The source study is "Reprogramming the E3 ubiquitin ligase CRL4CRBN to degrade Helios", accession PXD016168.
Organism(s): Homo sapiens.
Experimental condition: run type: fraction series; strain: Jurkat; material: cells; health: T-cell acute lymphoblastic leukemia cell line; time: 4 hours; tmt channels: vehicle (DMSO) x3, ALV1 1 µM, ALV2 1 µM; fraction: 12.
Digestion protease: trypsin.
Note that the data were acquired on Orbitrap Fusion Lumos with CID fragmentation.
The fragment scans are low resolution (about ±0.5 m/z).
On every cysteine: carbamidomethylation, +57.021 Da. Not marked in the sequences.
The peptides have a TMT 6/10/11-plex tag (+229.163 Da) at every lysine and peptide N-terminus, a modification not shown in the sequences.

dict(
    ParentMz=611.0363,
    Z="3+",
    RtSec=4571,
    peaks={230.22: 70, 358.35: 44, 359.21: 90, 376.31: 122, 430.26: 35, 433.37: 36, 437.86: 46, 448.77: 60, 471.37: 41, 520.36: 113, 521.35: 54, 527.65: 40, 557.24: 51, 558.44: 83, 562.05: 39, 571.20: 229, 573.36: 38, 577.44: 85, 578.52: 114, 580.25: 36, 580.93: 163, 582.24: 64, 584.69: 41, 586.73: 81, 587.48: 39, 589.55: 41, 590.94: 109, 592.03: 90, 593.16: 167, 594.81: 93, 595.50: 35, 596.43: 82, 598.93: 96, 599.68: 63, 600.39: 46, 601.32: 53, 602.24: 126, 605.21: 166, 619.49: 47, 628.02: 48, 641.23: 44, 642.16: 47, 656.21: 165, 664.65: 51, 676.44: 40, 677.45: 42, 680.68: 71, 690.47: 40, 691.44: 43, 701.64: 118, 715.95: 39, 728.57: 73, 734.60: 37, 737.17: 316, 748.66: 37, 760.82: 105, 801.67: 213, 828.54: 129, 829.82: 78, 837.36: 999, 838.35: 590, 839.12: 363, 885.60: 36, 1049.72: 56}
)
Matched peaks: y1 +K (376.31) | y6++ (578.52) | y7++ +V (628.02) | y8++ +F (701.64) | y9++ +A (737.17) | b1 +E (359.21) | b2 +A (430.26) | b3 +F (577.44) | b4 +V (676.44) | prec-H2O+++ (605.21)
Top hit: EAFVTSAYKK
Certainty: secure
Modifications: only the fixed ones
Formula: C77[13C]12H142N15[15N]3O22
Matched intensity: 17%
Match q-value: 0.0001
Source protein: Nuclear speckle splicing regulatory protein 1 (NSRP1, Q9H0G5)
Measured neutral mass: 1830.087 Da
Order not fixed by the main ion series: T5-K9